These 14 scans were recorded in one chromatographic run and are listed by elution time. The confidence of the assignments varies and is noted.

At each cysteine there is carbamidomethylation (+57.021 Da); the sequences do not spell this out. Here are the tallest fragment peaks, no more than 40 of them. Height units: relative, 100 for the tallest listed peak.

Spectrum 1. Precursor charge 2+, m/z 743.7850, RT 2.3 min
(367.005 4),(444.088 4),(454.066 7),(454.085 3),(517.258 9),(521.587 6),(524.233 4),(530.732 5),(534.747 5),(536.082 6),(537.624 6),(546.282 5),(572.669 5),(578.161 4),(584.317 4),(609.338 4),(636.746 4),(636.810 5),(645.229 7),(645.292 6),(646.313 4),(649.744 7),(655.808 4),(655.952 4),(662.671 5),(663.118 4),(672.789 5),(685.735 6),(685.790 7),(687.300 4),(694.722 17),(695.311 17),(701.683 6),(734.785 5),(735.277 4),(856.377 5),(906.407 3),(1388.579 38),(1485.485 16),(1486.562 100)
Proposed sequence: GWQDVTATS(ph)AY(ph)K - 0.20 / GWQDVT(ph)ATS(ph)AYK - 0.10 / GWQDVTAT(ph)SAY(ph)K - 0.10 / GWQDVTAT(ph)S(ph)AYK - 0.05 / another sequence or form - 0.55
Localization is not certain.
Fragment assignments (best match):
687.30	b6
734.79	p-18^2+
735.28	p-17^2+
1486.56	p

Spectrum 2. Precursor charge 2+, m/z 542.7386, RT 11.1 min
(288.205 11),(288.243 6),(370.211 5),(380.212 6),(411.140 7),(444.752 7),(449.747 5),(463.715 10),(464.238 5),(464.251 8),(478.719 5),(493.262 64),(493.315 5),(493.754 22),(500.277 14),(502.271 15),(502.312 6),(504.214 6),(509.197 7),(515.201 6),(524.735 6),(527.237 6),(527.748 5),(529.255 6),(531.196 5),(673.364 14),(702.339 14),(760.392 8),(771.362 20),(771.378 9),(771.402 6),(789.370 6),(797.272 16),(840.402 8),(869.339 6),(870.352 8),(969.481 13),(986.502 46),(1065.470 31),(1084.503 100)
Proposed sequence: SKS(ph)SDPDLR - 0.70 / S(ph)KSSDPDLR - 0.25
Localization is not certain.
Fragment assignments (best match):
288.21	y2
493.75	p-98^2+
500.28	y4
702.34	y6
771.36	y7-98
797.27	b7
869.34	y7

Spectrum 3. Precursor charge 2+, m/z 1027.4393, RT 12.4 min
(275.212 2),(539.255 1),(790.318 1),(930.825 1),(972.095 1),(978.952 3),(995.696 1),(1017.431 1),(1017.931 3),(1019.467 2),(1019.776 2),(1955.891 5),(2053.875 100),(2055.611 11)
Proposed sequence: ESEEGNPVRGSEEDS(ph)PKK - 0.60 / another sequence or form - 0.40
Fragment assignments:
275.21	y2
539.26	y4
2053.88	p

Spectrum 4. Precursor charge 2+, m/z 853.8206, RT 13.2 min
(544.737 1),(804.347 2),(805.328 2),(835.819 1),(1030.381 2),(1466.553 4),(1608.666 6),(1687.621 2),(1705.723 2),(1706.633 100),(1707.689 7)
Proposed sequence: (pyro)-QEPGGS(ph)HGSETEDTGR - 0.50 / (pyro)-QEPGGSHGS(ph)ETEDTGR - 0.05 / another sequence or form - 0.45
Localization is not certain.
Fragment assignments (best match):
544.74	y10^2+
1466.55	y14
1706.63	p

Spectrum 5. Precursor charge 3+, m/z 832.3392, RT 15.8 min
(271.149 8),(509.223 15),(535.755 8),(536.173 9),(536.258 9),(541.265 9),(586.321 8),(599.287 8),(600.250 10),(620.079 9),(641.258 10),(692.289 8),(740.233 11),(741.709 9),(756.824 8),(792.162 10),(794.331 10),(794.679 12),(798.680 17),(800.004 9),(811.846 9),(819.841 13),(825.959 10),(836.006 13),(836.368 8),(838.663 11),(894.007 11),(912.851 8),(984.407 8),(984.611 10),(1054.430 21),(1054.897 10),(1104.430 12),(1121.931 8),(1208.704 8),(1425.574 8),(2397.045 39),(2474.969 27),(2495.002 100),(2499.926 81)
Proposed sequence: STVTGERQS(ph)GDGQES(ph)TEPVENK - 0.15 / STVT(ph)GERQSGDGQES(ph)TEPVENK - 0.15 / STVTGERQS(ph)GDGQEST(ph)EPVENK - 0.05 / STVT(ph)GERQSGDGQEST(ph)EPVENK - 0.05 / another sequence or form - 0.60
Localization is not certain.
Fragment assignments (best match):
586.32	y5
692.29	b13^2+
1104.43	y19^2+
2495.00	p

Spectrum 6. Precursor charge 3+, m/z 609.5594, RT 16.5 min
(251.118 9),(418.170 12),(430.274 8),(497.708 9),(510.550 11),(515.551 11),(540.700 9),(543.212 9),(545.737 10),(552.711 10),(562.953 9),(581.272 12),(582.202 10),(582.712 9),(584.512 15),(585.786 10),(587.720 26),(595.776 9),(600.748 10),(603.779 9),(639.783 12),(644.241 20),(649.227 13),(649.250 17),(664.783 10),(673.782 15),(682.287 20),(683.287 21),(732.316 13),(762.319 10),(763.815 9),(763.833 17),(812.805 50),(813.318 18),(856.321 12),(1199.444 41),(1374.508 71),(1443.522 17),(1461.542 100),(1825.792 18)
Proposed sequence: DSYSSSRS(ph)DLY(ph)SSGR - 0.40 / DSYSSS(ph)RSDLY(ph)SSGR - 0.25 / DSYSSSRS(ph)DLYS(ph)SGR - 0.05 / DSYSSSRS(ph)DLYSS(ph)GR - 0.05 / another sequence or form - 0.25
Localization is not certain.
Fragment assignments (best match):
644.24	y10^2+
649.23	y5
682.29	y12-98^2+
762.32	y6
763.82	y13-98^2+
812.81	y13^2+
856.32	y14^2+
1374.51	y11
1443.52	y12-18
1461.54	y12

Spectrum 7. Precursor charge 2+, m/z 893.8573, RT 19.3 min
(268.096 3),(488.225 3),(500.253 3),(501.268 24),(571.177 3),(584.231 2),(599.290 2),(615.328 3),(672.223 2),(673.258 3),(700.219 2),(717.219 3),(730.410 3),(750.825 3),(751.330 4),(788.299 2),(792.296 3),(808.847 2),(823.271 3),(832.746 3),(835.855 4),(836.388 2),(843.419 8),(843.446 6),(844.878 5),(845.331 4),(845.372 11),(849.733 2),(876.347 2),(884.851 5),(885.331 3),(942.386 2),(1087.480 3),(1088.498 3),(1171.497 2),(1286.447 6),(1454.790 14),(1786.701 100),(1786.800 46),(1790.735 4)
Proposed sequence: TSS(ph)TNEDEDLNPEQK - 0.50 / TSST(ph)NEDEDLNPEQK - 0.30 / TS(ph)STNEDEDLNPEQK - 0.05 / another sequence or form - 0.15
Localization is not certain.
Fragment assignments (best match):
501.27	y4
571.18	b5
672.22	a6
700.22	b6
750.83	y13-98^2+
751.33	y13-98^2+ 13C
843.42	y7
884.85	p-18^2+
1087.48	y9
1286.45	b11
1786.70	p

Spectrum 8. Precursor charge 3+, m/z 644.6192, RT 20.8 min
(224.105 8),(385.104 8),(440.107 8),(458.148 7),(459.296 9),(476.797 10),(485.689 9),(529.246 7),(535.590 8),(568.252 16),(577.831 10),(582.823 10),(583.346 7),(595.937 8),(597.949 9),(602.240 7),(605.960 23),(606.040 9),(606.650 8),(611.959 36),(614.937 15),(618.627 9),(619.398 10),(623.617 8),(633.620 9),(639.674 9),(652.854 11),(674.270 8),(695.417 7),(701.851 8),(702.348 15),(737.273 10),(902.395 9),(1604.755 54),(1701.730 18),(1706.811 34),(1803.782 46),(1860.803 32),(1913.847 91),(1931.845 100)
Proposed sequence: AGTGY(ph)AS(ph)PDRTHVLAAGK - 0.75 / AGT(ph)GYAS(ph)PDRTHVLAAGK - 0.10
Localization is not certain.
Fragment assignments (best match):
459.30	y5
476.80	y9^2+
568.25	y15^3+
582.82	y11^2+
611.96	p-98^3+
652.85	y13-98^2+
695.42	y7
701.85	y13^2+
737.27	b13^2+
902.40	y16^2+
1604.76	y15-98
1803.78	y16
1860.80	y17
1931.85	p

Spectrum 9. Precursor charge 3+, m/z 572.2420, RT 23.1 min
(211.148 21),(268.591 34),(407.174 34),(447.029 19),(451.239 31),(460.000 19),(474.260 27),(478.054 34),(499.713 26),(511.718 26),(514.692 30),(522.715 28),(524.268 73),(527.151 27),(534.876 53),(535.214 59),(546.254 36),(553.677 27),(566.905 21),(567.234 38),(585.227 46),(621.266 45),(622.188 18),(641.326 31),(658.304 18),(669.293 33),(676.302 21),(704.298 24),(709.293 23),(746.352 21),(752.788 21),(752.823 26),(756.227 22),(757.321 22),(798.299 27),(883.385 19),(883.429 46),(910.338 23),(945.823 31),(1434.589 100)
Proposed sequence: LPS(ph)SETHPEESMYK - 0.40 / LPSS(ph)ETHPEESMYK - 0.10 / LPSSETHPEESMY(ph)K - 0.05 / another sequence or form - 0.45
Localization is not certain.
Fragment assignments (best match):
211.15	b2
585.23	b10-18^2+
669.29	y11^2+
752.79	y12^2+
883.39	y7

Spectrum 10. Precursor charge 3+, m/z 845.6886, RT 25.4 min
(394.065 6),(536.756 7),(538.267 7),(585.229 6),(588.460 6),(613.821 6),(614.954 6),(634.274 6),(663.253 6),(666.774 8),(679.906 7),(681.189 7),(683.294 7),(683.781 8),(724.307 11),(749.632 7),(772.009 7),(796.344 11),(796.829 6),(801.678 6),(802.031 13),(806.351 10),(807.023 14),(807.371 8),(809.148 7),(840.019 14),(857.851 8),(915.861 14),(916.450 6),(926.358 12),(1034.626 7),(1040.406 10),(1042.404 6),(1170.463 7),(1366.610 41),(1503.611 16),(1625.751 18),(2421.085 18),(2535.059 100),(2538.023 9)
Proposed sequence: KLDFNSPGGSS(ph)PVENSDCSTNSR - 0.55 / KLDFNSPGGS(ph)SPVENSDCSTNSR - 0.35 / another sequence or form - 0.10
Localization is not certain.
Fragment assignments (best match):
536.76	b11-98^2+
585.23	y10^2+
634.27	b12^2+
683.29	y12^2+
724.31	y6
796.34	b15-18^2+
796.83	b15-17^2+
840.02	p-17^3+
915.86	y17^2+
916.45	b9
926.36	y8
1040.41	y9
1170.46	b11
1366.61	b13
2535.06	p

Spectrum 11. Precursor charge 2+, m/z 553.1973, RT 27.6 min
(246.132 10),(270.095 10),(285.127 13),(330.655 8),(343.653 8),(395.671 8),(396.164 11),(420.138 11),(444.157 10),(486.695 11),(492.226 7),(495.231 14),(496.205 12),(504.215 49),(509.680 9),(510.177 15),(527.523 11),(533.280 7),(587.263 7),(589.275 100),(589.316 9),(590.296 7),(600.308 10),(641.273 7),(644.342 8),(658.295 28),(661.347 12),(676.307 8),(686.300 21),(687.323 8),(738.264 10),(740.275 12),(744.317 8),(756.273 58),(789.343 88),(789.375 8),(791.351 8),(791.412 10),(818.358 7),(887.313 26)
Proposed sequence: SMMS(ph)PMADR - 0.99
Fragment assignments:
444.16	y7^2+
492.23	y4
509.68	y8^2+
589.28	y5
658.30	y6-98
738.26	y6-18
756.27	y6
789.34	y7-98
887.31	y7

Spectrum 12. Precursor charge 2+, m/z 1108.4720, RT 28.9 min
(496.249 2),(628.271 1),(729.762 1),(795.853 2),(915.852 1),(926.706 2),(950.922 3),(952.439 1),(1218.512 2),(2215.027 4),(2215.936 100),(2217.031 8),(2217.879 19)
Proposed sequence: AEDPSQPDSAGY(ph)TALHYASR - 0.35 / AEDPSQPDSAGYT(ph)ALHYASR - 0.10 / AEDPSQPDS(ph)AGYTALHYASR - 0.05 / another sequence or form - 0.50
Localization is not certain.
Fragment assignments (best match):
496.25	y4
950.92	y17^2+
1218.51	y10
2215.94	p

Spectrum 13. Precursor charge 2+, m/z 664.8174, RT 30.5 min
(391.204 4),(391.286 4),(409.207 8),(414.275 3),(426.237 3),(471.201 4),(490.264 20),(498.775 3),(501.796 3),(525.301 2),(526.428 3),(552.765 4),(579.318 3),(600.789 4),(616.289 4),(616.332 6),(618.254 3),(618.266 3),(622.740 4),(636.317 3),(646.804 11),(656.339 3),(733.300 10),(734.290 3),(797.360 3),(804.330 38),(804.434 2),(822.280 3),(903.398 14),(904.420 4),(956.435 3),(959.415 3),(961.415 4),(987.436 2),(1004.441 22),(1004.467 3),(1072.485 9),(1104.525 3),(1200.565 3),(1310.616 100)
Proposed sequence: QPVTVADY(ph)ISR - 0.99
Fragment assignments:
409.21	b4-17
426.24	b4
525.30	b5
579.32	b6-17
600.79	y10^2+
618.27	y4
733.30	y5
804.33	y6
903.40	y7
987.44	y8-17
1004.44	y8
1200.57	y10

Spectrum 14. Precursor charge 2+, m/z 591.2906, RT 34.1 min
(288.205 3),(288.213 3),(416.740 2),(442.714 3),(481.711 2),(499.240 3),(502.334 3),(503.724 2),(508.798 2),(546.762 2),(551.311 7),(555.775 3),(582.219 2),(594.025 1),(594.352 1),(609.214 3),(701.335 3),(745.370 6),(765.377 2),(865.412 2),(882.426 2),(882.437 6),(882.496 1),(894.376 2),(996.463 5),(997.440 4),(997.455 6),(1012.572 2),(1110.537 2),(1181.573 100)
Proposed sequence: ALDHY(ph)LTLR - 0.99
Fragment assignments:
288.21	y2
502.33	y4
546.76	y8-18^2+
555.78	y8^2+
745.37	y5
865.41	y6-17
882.43	y6
894.38	b7
997.46	y7
1110.54	y8
1181.57	p

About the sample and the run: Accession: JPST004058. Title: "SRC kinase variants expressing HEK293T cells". The material is from Homo sapiens. HEK293T cells expressing GFP-fused SRC kinase domain variants were compared with GFP-only control cells. Phosphopeptides were enriched and analysed by phosphoproteomics to study the effects of the variants. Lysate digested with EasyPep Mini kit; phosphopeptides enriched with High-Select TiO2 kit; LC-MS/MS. Sample conditions: strain: HEK293T; material: cell lysate; extract: TiO2 phosphopeptide enrichment. The protein sample was treated with trypsin for digestion.